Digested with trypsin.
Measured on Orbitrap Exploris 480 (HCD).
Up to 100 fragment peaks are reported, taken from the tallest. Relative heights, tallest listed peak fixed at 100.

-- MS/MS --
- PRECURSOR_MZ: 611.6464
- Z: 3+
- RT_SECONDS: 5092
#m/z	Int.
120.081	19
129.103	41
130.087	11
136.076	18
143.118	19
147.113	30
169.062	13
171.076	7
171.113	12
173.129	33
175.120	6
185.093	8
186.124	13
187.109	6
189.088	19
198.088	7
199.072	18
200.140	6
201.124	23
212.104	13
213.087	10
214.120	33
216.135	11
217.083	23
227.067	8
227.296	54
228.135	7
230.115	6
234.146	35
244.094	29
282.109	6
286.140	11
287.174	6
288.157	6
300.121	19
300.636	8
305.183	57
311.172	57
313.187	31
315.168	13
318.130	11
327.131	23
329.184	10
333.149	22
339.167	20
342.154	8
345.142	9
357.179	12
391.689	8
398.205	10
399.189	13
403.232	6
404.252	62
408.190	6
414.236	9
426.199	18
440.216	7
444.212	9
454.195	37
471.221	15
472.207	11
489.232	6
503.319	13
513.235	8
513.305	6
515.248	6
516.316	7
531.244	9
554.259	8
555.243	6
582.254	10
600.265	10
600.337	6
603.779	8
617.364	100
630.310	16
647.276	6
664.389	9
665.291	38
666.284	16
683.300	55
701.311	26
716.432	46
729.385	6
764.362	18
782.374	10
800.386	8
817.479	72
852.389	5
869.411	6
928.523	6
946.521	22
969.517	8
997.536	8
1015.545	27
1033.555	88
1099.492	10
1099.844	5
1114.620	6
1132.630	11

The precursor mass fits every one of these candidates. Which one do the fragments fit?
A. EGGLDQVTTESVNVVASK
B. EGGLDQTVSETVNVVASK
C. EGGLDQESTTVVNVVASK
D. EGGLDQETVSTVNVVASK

Answer: B

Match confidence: 99%
Peak annotations: y1-H2O = 129.103, y1-NH3 = 130.087, int. GL-CO = 143.118, y1 = 147.113, b2-H2O = 169.062, int. GL = 171.113, int. TV-CO = 173.129, int. VN-CO = 186.124, int. VS = 187.109, int. SE-CO = 189.088, int. SE-H2O = 199.072, int. TV = 201.124, int. QT-H2O = 212.104, int. VN = 214.120, y2-H2O = 216.135, int. SE = 217.083, int. GGL = 228.135, int. QT = 230.115, y2 = 234.146, b3 = 244.094, int. GLD = 286.140, y3-H2O = 287.174, y3-NH3 = 288.157, int. SET-H2O = 300.121, y3 = 305.183, int. VNV = 313.187, int. TVN = 315.168, int. SET = 318.130, int. DQT-H2O = 327.131, a4 = 329.184, b4-H2O = 339.167, int. DQT = 345.142, b4 = 357.179, y4 = 404.252, int. TVNV = 414.236, a5 = 444.212, b5-H2O = 454.195, b5 = 472.207, y5 = 503.319, b6-H2O = 582.254, b6 = 600.265, y6-NH3 = 600.337, y6 = 617.364, b7-H2O = 683.300, b7 = 701.311, y7 = 716.432, b8-H2O = 782.374, b8 = 800.386, y8 = 817.479, b9-H2O = 869.411, y9 = 946.521, y10-H2O = 1015.545, y10 = 1033.555, b11-H2O = 1099.492, y11-H2O = 1114.620, y11 = 1132.630